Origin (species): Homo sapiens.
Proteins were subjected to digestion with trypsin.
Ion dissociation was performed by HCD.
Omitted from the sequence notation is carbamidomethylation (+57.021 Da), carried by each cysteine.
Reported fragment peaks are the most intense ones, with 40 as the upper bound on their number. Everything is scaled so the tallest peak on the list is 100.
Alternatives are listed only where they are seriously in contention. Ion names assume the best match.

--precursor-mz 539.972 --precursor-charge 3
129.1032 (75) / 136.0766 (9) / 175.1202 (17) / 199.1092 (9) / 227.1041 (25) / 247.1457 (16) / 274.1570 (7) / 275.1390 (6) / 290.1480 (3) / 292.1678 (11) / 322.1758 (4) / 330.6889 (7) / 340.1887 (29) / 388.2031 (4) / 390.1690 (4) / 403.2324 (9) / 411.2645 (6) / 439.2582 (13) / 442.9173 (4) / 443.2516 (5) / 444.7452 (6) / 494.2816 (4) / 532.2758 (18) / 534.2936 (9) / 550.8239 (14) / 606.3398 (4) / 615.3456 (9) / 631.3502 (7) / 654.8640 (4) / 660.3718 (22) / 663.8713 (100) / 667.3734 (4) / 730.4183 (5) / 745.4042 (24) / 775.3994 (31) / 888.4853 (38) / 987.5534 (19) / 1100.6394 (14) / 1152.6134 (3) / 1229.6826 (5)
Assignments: 175.1202 y1 +R, 290.1480 y2 +D, 403.2324 y3 +L, 532.2758 y4 +E, 660.3718 y5 +K, 330.6889 y5 2+, 775.3994 y6 +D, 388.2031 y6 2+, 888.4853 y7 +L, 444.7452 y7 2+, 987.5534 y8 +V, 494.2816 y8 2+, 1100.6394 y9 +L, 550.8239 y9 2+, 1229.6826 y10 +E, 615.3456 y10 2+, 663.8713 y11 2+ +P, 442.9173 y11 3+, 745.4042 y12 2+ +Y, 292.1678 b2 +KY, 631.3502 b5 +PEL, 730.4183 b6 +V, 322.1758 y5-NH3 2+, 606.3398 y10-H2O 2+, 654.8640 y11-H2O 2+, 274.1570 b2-H2O, 275.1390 b2-NH3, 534.2936 prec-NH3 3+, 199.1092 PE-CO internal, 227.1041 PE internal, 340.1887 PEL internal, 390.1690 YPE internal, 439.2582 PELV internal, 667.3734 PELVLD internal, 136.0766 immonium Y, 443.2516 y11 3+ M+1
Plausible peptides:
- KYPELVLDKELDR: 99%
Elemental formula: C73H120N18O23 | Monoisotopic mass: 1616.8774 Da | Explained intensity: 83% | Cleavages seen: 12 of 12 | Source protein: Protocadherin beta-16 (PCDHB16, Q9NRJ7) | Taxon: Homo sapiens | Measured neutral mass: 1616.894 Da | Order not shown by the fragments: none